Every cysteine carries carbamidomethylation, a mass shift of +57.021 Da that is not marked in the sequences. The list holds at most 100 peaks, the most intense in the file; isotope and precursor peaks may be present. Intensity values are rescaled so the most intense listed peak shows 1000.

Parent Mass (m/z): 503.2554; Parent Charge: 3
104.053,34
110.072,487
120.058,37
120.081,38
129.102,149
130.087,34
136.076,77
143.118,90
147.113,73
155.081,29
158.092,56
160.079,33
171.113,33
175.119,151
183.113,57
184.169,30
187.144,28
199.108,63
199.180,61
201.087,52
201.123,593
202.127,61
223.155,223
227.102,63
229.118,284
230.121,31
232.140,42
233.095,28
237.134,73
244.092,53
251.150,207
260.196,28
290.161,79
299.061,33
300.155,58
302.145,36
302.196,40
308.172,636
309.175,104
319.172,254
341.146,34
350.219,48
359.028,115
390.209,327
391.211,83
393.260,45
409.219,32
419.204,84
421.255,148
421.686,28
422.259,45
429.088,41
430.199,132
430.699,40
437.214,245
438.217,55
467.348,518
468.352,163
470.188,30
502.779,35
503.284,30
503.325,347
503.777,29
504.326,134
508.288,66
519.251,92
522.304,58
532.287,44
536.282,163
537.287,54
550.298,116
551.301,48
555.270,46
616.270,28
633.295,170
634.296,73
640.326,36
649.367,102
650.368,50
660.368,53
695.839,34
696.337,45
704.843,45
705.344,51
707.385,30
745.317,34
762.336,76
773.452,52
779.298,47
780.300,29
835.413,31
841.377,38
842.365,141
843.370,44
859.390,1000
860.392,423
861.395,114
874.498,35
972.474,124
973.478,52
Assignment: VEAVHIPENEASGR
Confidence: confident
Alternative assignments: nothing close
Elemental formula: C63H102N20O23
Theoretical neutral mass: 1506.7427 Da
Matched intensity: 73%
Backbone bonds with an ion: 13 of 13
From protein: GCN5-related N-acetyltransferase (Cthe_0233, A3DBZ3)
Position in protein: 137-150
Order taken from the database: none
Fragment ions: 110.072 imm H, 143.118 int AV-28, 158.092 y1-17, 171.113 int AV, 175.119 y1, 199.108 int PE-28, 201.087 int EA, 201.123 a2, 202.127 a2+i, 223.155 int HI-28, 227.102 int PE, 229.118 b2, 230.121 b2+i, 232.140 y2, 237.134 int VH, 244.092 int EN, 251.150 int HI, 300.155 b3, 302.145 y3-17, 308.172 int AVH, 309.175 int AVH+i, 319.172 y3, 341.146 int PEN, 350.219 int VHI, 390.209 y4, 391.211 y4+i, 421.255 int AVHI, 421.686 y8-17^2, 422.259 int AVHI+i, 430.199 y8^2, 430.699 y8^2+i, 437.214 int EAVH, 438.217 int EAVH+i, 470.188 int PENE, 508.288 a5, 519.251 y5, 536.282 b5, 537.287 b5+i, 555.270 y10^2, 616.270 y6-17, 633.295 y6, 634.296 y6+i, 640.326 y12^2, 649.367 b6, 650.368 b6+i, 695.839 y13-18^2, 696.337 y13-17^2, 704.843 y13^2, 705.344 y13^2+i, 745.317 y7-17, 762.336 y7, 841.377 y8-18, 842.365 y8-17, 843.370 y8-17+i, 859.390 y8, 860.392 y8+i, 861.395 y8+2i, 972.474 y9, 973.478 y9+i

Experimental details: The sample: organism: SEM1b microbial consortium (Ruminiclostridium thermocellum, Coprothermobacter proteolyticus, Methanothermobacter thermautotrophicus and others); material: cells from culture; medium: spruce cellulose medium; time: 13 h. Proteins were subjected to digestion with trypsin. Precursors were fragmented using HCD; instrument: Q Exactive.